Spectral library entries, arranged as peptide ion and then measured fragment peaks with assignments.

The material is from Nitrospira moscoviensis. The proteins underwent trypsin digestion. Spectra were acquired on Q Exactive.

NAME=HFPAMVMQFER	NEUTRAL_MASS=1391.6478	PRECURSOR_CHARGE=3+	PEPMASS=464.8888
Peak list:
101.071 7 [immonium Q]
104.053 100 [immonium M]
110.071 15 [immonium H]
120.080 12 [immonium F]
129.102 28
130.065 10
147.112 5
149.074 5
156.077 5
158.091 6 [y1-NH3]
159.091 38
167.055 7
169.096 8 [int. PA]
170.059 9
175.118 35 [y1]
203.121 12 [int. MV-CO]
223.062 30
225.042 7
226.117 11 [y3^2]
228.134 6
231.113 9 [int. MV]
244.128 5
246.088 15
257.138 25 [a2]
260.105 9 [int. MQ]
261.154 9
275.208 5
281.142 7 [y4-H2O^2]
283.174 4
285.086 5
285.133 66 [b2]
300.137 11 [int. PAM]
301.132 9
302.112 11
304.160 9 [y2]
359.026 22
361.025 56
374.238 7
377.129 8
399.205 5 [int. PAMV]
414.214 5
429.087 11
431.085 16
434.201 7 [y3-NH3]
451.228 27 [y3]
453.222 23 [b4]
487.266 9
489.265 9
502.333 5
508.262 6
556.266 7 [a5]
561.273 7 [y4-H2O]
562.258 14 [y4-NH3]
579.286 31 [y4]
584.262 27 [b5]
617.356 7
618.304 9
675.334 8
683.331 15 [b6]
710.327 32 [y5]
712.321 5
803.438 14
809.393 4 [y6]
902.497 7
Match probability: 99%

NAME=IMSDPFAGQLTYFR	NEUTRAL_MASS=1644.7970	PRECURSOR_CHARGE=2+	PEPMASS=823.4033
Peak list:
115.086 8
116.709 8
118.191 7
120.080 19 [immonium F]
129.101 11
167.081 8
169.097 11
169.133 80
171.111 9
175.118 31 [y1]
183.149 14
209.044 9
217.135 100 [a2]
226.119 8
245.129 34 [b2]
269.128 10
316.164 16 [int. PFA]
485.249 9 [y3]
586.295 12 [y4]
699.387 12 [y5]
884.456 40 [y7]
955.489 40 [y8]
956.509 19
1009.955 9
1102.558 15 [y9]
1103.562 16 [y9 M+1]
1199.618 92 [y10]
1402.680 18
Match probability: 99%

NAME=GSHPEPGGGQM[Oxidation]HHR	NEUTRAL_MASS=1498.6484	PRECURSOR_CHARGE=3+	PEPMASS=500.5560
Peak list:
106.415 3
110.071 100 [immonium H]
117.592 4
121.423 3
138.066 5
155.079 4 [int. PG]
162.666 4
175.118 22 [y1]
186.829 4
193.068 3
196.944 4
199.106 27 [int. PE-CO]
212.103 3 [int. PGG]
218.103 6
227.102 15 [int. PE]
234.098 15
234.191 4
236.112 4
246.097 35
250.770 4
264.108 15 [b3-H2O]
282.117 21 [b3]
301.038 5
304.069 4
312.176 19 [y2]
405.049 3
416.197 5 [y8-CH4SO^2]
419.689 5 [y7^2]
425.199 4
431.203 5
448.198 9 [y8^2]
449.234 18 [y3]
455.714 4
456.213 6
464.727 55 [y9-CH4SO^2]
470.371 5
496.724 37 [y9^2]
508.210 4 [b5]
520.745 5
532.271 6 [y4-CH4SO]
552.237 5 [y10-H2O^2]
584.262 4
610.272 5
831.391 5 [y8-CH4SO]
836.211 4
928.445 17 [y9-CH4SO]
992.432 8 [y9]
1005.698 4
1185.239 4
Match probability: 99%

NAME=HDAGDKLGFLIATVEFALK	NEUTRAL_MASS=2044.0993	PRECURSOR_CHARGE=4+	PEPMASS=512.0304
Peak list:
143.975 14
145.096 21
147.112 50 [y1]
153.589 16
155.080 17
157.090 14
159.092 14
173.127 38 [int. TV-CO]
175.117 43
177.100 20 [int. GF-CO]
185.128 18 [int. IA]
201.123 34 [int. TV]
205.096 18 [int. GF]
209.047 13
209.067 16
219.112 20 [int. FA]
220.018 16
221.987 15
229.118 24 [int. VE]
245.163 16
253.092 79 [b2]
259.106 17 [int. EF-H2O]
260.196 55 [y2]
277.117 23 [int. EF]
301.030 17
302.149 19
318.179 56 [int. LGF]
331.233 42 [y3]
337.182 20
346.670 22
348.154 42 [int. EFA]
360.853 18
369.179 20 [b7^2]
376.187 19 [int. VEF]
457.228 50
464.922 17
471.226 53 [b9^2]
478.302 66 [y4]
484.811 19
496.177 52 [b5]
505.254 23
513.771 100
518.761 31 [b10-H2O^2]
527.768 42 [b10^2]
570.812 29
591.312 17
607.344 70 [y5]
624.270 36 [b6]
706.411 56 [y6]
737.352 19 [b7]
807.464 52 [y7]
878.495 23 [y8]
1054.540 21
1244.340 19
1571.244 22
1581.431 18
Match probability: 99%